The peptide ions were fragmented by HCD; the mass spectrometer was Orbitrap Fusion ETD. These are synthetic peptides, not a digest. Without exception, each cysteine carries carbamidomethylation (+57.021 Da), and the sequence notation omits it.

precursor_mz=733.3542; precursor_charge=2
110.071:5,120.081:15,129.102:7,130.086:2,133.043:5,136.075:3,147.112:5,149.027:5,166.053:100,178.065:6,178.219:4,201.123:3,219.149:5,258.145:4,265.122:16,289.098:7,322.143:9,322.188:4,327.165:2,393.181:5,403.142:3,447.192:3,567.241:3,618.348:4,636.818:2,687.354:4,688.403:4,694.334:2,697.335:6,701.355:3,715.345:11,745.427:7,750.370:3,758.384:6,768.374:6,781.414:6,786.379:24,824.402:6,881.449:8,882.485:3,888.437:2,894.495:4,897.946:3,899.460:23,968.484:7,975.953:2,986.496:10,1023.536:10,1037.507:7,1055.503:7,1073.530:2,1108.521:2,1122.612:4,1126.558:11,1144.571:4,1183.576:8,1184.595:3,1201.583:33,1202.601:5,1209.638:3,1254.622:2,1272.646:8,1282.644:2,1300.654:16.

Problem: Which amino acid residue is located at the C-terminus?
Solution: Methionine, i.e. M.

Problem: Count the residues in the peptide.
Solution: 14 amino acid residues.

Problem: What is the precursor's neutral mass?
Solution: 1464.694 Da. Working: subtract the proton mass 1.00728 from the m/z, then multiply by 2.

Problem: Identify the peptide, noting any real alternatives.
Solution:
- ETSFIHAISSAGVM(ox) (prob. 99%)

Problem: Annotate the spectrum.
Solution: 110.071 -> immonium H, 120.081 -> immonium F, 166.053 -> y1, 201.123 -> y2-CH4SO, 258.145 -> y3-CH4SO, 265.122 -> y2, 322.143 -> y3, 322.188 -> int. IHA, 393.181 -> y4, 447.192 -> b4-H2O, 567.241 -> y6, 687.354 -> a6, 697.335 -> b6-H2O, 701.355 -> prec-CH4SO++, 715.345 -> b6, 758.384 -> a7, 768.374 -> b7-H2O, 786.379 -> b7, 881.449 -> b8-H2O, 888.437 -> y9, 899.460 -> b8, 968.484 -> b9-H2O, 986.496 -> b9, 1055.503 -> b10-H2O, 1073.530 -> b10, 1126.558 -> b11-H2O, 1144.571 -> b11, 1183.576 -> b12-H2O, 1184.595 -> b12-H2O isotope, 1201.583 -> b12, 1202.601 -> b12 isotope, 1272.646 -> a13, 1282.644 -> b13-H2O, 1300.654 -> b13

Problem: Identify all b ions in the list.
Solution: b6, b7, b8, b9, b10, b11, b12 and b13.

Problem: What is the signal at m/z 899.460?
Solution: m/z 899.460 is b8: the first 8 residues (ETSFIHAI), charge 1+.